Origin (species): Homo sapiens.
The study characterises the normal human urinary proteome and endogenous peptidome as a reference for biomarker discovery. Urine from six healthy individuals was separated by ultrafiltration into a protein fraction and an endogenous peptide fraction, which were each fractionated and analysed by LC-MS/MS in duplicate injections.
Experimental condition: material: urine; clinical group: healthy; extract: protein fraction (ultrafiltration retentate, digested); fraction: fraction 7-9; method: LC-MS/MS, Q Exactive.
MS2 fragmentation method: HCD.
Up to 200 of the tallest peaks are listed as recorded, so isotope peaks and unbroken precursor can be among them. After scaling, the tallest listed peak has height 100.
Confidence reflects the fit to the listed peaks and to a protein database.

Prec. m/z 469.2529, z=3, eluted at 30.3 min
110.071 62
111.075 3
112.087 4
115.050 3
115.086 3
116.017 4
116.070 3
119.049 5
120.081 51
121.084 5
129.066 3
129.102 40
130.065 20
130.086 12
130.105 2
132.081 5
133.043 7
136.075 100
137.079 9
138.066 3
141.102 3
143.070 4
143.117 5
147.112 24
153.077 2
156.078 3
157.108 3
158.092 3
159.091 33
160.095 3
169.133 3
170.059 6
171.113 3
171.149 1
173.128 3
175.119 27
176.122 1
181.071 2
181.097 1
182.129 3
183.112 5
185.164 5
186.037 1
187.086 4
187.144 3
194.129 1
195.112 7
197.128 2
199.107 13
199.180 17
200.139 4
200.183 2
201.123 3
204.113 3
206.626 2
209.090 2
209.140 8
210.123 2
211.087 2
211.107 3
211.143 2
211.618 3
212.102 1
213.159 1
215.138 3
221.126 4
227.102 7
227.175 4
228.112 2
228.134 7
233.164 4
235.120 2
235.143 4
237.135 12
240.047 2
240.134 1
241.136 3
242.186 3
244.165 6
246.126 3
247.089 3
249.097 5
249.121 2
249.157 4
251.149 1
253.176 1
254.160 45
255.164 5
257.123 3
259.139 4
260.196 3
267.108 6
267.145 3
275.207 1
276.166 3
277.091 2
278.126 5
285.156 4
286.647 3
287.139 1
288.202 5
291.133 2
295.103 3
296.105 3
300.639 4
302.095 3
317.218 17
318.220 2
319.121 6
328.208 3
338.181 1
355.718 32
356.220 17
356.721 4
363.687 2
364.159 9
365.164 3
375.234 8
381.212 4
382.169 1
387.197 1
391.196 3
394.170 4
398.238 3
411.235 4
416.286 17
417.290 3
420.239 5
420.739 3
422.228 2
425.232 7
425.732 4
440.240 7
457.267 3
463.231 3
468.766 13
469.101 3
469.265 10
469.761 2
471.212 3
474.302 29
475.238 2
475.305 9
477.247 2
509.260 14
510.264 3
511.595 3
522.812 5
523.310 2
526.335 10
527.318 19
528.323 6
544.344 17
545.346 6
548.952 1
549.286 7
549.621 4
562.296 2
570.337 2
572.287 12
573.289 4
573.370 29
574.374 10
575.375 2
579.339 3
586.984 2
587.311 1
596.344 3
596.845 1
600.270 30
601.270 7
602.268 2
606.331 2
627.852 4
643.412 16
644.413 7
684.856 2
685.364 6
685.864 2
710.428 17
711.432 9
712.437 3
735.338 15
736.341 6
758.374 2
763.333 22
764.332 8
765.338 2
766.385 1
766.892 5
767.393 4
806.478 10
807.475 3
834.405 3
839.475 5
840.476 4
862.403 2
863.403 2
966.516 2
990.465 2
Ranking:
1. RPWC(+57.02)YVQVGLK | 99%
Mods: carbamidomethylation on C4 | Error: +2.3 ppm | Source protein: Urokinase-type plasminogen activator (PLAU, P00749) | Neutral mass: 1404.737 Da
Fragment matches: 112.087: immonium R-NH3; 129.102: y1-H2O; 130.086: y1-NH3; 130.105: y1-H2O+i; 133.043: immonium C(cam); 136.075: immonium Y; 137.079: immonium Y+i; 147.112: y1; 159.091: immonium W; 160.095: immonium W+i; 211.618: b3-H2O²⁺; 237.135: b2-NH3; 242.186: y2-H2O; 254.160: b2; 255.164: b2+i; 260.196: y2; 285.156: int(QVG); 300.639: b4²⁺; 317.218: y3; 318.220: y3+i; 382.169: b5²⁺; 391.196: int(YVQ); 398.238: int(QVGL); 416.286: y4; 417.290: y4+i; 422.228: b3-H2O; 440.240: b3; 527.318: y5-NH3; 528.323: y5-NH3+i; 544.344: y5; 545.346: y5+i; 600.270: b4; 601.270: b4+i; 602.268: b4+2i; 643.412: y6; 644.413: y6+i; 735.338: a5; 736.341: a5+i; 763.333: b5; 764.332: b5+i; 765.338: b5+2i; 806.478: y7; 807.475: y7+i; 834.405: a6; 862.403: b6; 863.403: b6+i; 990.465: b7